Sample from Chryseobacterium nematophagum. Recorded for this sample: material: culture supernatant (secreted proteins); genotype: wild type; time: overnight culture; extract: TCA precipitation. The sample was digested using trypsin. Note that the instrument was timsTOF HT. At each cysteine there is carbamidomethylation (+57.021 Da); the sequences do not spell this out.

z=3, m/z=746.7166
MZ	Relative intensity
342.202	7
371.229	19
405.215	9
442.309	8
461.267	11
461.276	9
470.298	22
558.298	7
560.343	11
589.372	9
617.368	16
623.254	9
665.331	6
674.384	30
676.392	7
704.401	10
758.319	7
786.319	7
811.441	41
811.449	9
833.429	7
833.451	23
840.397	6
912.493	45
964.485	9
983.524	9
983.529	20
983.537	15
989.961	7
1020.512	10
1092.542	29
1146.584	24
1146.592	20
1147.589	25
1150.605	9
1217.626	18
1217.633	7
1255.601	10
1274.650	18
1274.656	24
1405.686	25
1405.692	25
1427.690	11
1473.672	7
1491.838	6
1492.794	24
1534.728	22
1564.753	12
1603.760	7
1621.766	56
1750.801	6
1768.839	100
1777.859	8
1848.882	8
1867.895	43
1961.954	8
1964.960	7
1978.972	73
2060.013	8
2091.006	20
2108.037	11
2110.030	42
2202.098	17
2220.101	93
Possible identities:
1) KQ(+0.98)LVFSEMGAYATHNVSNIK: 98%
Mods: deamidation on Q2; Theoretical neutral mass: 2237.1151 Da; Matched intensity: 59%; Backbone bonds with an ion: 16 of 19; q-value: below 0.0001; From protein: Uncharacterized protein (D1632_15940, A0A3M7LA08); Taxon: Chryseobacterium nematophagum
Matched peaks:
mz,ion
342.202,internal Q(+0.98)LV
371.229,b3
461.276,y4
470.298,b4
560.343,y5
589.372,a5
617.368,b5
674.384,y6
704.401,b6
811.441,y7
833.451,b7
912.493,y8
964.485,b8
983.529,y9
989.961,b18^2
1092.542,b10
1146.592,y10
1147.589,y10 M+1
1217.626,y11
1255.601,b11
1274.650,y12
1405.692,y13
1427.690,b13
1534.728,y14
1564.753,b14
1603.760,y15-18
1621.766,y15
1750.801,y16-18
1768.839,y16
1777.859,b16
1867.895,y17
2110.030,y19